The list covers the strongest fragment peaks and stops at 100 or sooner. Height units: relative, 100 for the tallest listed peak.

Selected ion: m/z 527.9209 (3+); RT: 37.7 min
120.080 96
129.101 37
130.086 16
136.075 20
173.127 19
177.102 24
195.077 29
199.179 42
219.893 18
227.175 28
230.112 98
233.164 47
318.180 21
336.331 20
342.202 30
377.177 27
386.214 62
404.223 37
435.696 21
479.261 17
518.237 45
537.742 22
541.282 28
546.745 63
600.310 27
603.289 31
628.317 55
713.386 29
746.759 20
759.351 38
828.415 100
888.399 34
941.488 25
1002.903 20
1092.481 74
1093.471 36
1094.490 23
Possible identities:
#1 TQFIGFEMSHTGAR	very strong
Modifications: none
Elemental formula: C69H104N20O21S
Monoisotopic mass: 1580.7406 Da
Precursor error: +0.2 ppm
Bond coverage: 9 of 13
From protein: Nuclear RNAi defective-3 protein (nrde-3, Q21691)
Taxon: Caenorhabditis elegans
Observed mass: 1580.741 Da
Identified fragments:
mz,ion
120.080,imm F
230.112,b2
318.180,internal FIG
377.177,b3
386.214,y4-H2O
404.223,y4
435.696,y8-H2O++
518.237,y9++
537.742,y10-H2O++
541.282,y5
546.745,y10++
603.289,y11++
628.317,y6
759.351,y7
888.399,y8
1092.481,y10

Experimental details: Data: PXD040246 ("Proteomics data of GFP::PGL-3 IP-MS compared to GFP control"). The origin of the sample is Caenorhabditis elegans. Proteins were proteolysed with trypsin. Peptides were fragmented with HCD and the spectra were recorded on Orbitrap Exploris 480.